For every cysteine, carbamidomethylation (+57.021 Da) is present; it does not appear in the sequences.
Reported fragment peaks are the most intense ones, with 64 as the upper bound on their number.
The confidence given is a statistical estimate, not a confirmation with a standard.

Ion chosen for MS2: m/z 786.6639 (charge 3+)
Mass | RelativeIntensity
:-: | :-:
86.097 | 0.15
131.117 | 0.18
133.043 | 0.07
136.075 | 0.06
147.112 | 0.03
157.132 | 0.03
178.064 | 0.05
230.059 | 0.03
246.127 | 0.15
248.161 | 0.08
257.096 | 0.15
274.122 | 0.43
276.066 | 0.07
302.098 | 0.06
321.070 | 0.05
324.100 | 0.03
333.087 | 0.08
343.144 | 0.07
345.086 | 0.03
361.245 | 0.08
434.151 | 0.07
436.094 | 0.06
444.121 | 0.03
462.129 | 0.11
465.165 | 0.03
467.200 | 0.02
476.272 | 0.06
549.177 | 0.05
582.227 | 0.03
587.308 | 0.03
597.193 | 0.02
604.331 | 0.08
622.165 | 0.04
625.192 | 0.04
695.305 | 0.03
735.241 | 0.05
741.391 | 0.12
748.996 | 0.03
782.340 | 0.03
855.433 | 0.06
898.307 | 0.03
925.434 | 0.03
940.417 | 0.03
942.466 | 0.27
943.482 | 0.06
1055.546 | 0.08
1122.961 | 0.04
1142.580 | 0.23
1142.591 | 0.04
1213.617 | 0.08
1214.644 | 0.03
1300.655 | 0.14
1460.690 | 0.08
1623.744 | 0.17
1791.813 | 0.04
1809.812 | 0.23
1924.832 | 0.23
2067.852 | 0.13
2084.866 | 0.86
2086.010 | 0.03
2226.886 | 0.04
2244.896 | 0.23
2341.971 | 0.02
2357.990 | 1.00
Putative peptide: LCCDGEYCSASISNHQDLTK (0.99)
Modifications: only the fixed ones; Chemical formula: C94H148N28O37S3; Share of listed intensity explained: 86%; Bond coverage: 18 of 19; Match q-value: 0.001
Explained peaks: [(86.097, "Imm-L/I"), (133.043, "Imm-C(cam)"), (136.075, "Imm-Y"), (147.112, "y1"), (246.127, "a2"), (248.161, "y2"), (274.122, "b2"), (276.066, "int CD"), (302.098, "int DGE"), (321.070, "int CC"), (324.100, "int YC"), (333.087, "int CDG"), (361.245, "y3"), (434.151, "b3"), (436.094, "int CCD"), (462.129, "int CDGE"), (465.165, "int DGEY"), (467.200, "int SNHQ"), (476.272, "y4"), (549.177, "b4"), (587.308, "y5-NH3"), (604.331, "y5"), (735.241, "b6"), (741.391, "y6"), (855.433, "y7"), (898.307, "b7"), (925.434, "y8-NH3"), (942.466, "y8"), (1055.546, "y9"), (1122.961, "y19++"), (1142.580, "y10"), (1213.617, "y11"), (1300.655, "y12"), (1460.690, "y13"), (1623.744, "y14"), (1791.813, "y16-H2O"), (1809.812, "y16"), (1924.832, "y17"), (2067.852, "y18-NH3"), (2084.866, "y18"), (2226.886, "y19-H2O"), (2244.896, "y19"), (2357.990, "p")]

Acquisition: Material from Schistosoma haematobium was analysed. First in-depth proteomic characterisation of Schistosoma haematobium extracts that interact with the host: adult excretory/secretory products, adult tegument, egg excretory/secretory products and soluble egg antigens. Adult ES, tegument and egg ES were fractionated by OFFGEL electrophoresis into 24 fractions per replicate, while soluble egg antigen samples were digested in solution; numbers of replicates differ between extracts. Recorded for this sample: run type: fraction series; strain: Egyptian strain; extract: OFFGEL fraction, trypsin digest; fraction: 7. Protease used: trypsin. Recorded on TripleTOF 5600.